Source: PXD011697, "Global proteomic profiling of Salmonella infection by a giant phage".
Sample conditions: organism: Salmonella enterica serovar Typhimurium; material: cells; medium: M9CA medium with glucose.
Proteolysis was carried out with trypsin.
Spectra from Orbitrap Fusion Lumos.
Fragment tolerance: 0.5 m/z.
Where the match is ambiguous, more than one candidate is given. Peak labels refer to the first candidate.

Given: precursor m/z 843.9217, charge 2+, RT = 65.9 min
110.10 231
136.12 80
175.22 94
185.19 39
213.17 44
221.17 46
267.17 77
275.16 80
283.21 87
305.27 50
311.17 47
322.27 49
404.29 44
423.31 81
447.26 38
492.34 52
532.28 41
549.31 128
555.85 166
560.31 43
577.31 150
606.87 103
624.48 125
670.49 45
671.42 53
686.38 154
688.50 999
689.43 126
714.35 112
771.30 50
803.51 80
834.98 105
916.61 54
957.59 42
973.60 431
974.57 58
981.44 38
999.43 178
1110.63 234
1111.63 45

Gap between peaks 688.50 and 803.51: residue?
Peak-to-peak difference 115.01; matches aspartate (D), residue mass 115.03.

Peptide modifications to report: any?
No, none to report.

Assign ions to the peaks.
- 175.22: y(1) +R
- 322.27: y(2) +F
- 492.34: y(4) +GI
- 688.50: y(6) +PV
- 803.51: y(7) +D
- 916.61: y(8) +I
- 973.60: y(9) +G
- 1110.63: y(10) +H
- 555.85: y(10)^2+
- 624.48: y(11)^2+ +H
- 311.17: b(2) +FY
- 577.31: b(4) +EH
- 714.35: b(5) +H
- 771.30: b(6) +G
- 999.43: b(8) +ID
- 305.27: y(2)-NH3
- 670.49: y(6)-H2O
- 671.42: y(6)-NH3
- 560.31: b(4)-NH3
- 981.44: b(8)-H2O
- 283.21: a(2)
- 549.31: a(4)
- 686.38: a(5)
- 834.98: precursor-H2O^2+
- 110.10: imm. H
- 136.12: imm. Y
- 689.43: y(6) isotope
- 974.57: y(9) isotope
- 1111.63: y(10) isotope

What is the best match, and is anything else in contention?
FYEHHGIDPVGIFR
Confidence: very high

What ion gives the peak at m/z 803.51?
m/z 803.51 corresponds to y(7), i.e. the last 7 residues (DPVGIFR), charge 1+.

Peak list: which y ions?
y1, y2, y4, y6, y7, y8, y9, y10 and y11.

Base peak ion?
Ion: y(6). m/z: 688.50. Corresponds to the last 6 residues (PVGIFR), charge 1+.